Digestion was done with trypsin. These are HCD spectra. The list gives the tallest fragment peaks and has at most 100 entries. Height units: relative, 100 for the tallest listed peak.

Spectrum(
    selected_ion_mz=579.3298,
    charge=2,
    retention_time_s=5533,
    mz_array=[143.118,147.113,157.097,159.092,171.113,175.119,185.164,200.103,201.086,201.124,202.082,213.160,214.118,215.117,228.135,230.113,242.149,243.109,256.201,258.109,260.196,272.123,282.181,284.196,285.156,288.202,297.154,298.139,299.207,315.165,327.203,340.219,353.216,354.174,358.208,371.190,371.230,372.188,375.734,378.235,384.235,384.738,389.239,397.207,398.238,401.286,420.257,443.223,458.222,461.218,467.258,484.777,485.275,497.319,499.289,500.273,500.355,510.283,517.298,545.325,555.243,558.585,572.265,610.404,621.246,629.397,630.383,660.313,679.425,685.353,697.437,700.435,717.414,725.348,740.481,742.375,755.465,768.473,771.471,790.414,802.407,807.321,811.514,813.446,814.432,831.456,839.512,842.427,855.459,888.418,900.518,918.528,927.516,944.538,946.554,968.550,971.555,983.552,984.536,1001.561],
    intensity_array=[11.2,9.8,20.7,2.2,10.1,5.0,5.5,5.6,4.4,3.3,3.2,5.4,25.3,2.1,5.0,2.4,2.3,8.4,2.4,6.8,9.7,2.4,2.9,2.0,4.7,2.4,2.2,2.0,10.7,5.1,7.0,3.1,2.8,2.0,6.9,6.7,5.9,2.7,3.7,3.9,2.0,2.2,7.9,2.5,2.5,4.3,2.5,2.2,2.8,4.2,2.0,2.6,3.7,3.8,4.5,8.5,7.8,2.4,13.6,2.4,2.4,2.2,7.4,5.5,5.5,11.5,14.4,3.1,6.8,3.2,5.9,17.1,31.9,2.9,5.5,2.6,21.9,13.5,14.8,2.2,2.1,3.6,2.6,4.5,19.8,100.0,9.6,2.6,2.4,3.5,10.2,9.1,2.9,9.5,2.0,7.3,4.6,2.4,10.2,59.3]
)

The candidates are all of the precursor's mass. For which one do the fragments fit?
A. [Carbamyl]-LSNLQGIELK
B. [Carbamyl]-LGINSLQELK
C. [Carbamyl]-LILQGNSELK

It is B, [Carbamyl]-LGINSLQELK.

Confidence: 99%
Peak annotations: 143.118: GI-CO internal | 147.113: y1 | 157.097: b1 | 171.113: GI internal | 201.124: SL internal | 202.082: NS internal | 214.118: b2 | 228.135: IN internal | 230.113: QE-CO internal | 242.149: LQ internal | 258.109: QE internal | 260.196: y2 | 285.156: GIN internal | 297.154: INS-H2O internal | 299.207: a3 | 315.165: INS internal | 327.203: b3 | 371.190: LQE internal | 371.230: y3-H2O | 372.188: GINS internal | 389.239: y3 | 443.223: NSLQ internal | 458.222: SLQE internal | 499.289: y4-H2O | 500.273: y4-NH3 | 517.298: y4 | 630.383: y5 | 717.414: y6 | 813.446: y7-H2O | 814.432: y7-NH3 | 831.456: y7 | 927.516: y8-NH3 | 944.538: y8 | 983.552: y9-H2O | 984.536: y9-NH3 | 1001.561: y9